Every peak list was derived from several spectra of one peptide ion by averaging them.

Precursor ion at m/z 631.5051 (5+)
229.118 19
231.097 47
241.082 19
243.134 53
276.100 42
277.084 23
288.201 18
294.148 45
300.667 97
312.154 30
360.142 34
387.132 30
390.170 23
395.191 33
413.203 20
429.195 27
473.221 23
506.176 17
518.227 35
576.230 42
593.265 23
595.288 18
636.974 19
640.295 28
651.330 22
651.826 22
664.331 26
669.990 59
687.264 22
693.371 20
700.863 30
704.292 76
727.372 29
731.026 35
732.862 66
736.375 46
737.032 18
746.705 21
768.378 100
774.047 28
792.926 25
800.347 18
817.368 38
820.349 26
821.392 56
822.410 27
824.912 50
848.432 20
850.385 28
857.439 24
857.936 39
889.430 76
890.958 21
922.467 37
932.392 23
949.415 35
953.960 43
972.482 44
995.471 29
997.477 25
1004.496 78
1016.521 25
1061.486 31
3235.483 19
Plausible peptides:
#1 ADLEM[+15.9949]QIESLTEELAYLKKNHEEEM[+15.9949]K	99%
PTMs: oxidation on M5 and oxidation on M25 | Calculated monoisotopic mass: 3152.4893 Da | Matched intensity: 53% | Protein's organism: Homo sapiens | Residues whose order the peaks leave open: A1-E4, E8-L10, L17-K19, N20-E24, M25-K26
Peak assignments: 768.378 [y12 2+]; 1004.496 [y16 2+]; 704.292 [b6]; 889.430 [y14 2+]; 732.862 [y11 2+]; 669.990 [y16 3+]; 824.912 [y13 2+]; 736.375 [y12-CH4SO 2+]; 294.148 [y2]; 972.482 [y16-CH4SO 2+]; 953.960 [y15 2+]; 576.230 [b5]; 857.936 [y14-CH4SO 2+ M+1]; 817.368 [b7]; 518.227 [LEM[+15.9949]Q internal]; 360.142 [TEE internal]; 700.863 [y11-CH4SO 2+]; 995.471 [y16-H2O 2+]; 640.295 [b6-CH4SO]; 429.195 [b4]; 792.926 [y13-CH4SO 2+]; 857.439 [y14-CH4SO 2+]; 932.392 [y7]; 390.170 [LEM[+15.9949] internal]; 473.221 [LTEE internal]; 687.264 [b6-NH3]; 651.330 [y10 2+]; 651.826 [y10 2+ M+1]; 800.347 [b7-NH3]

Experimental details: Species: Homo sapiens. MS/MS fragmentation: HCD.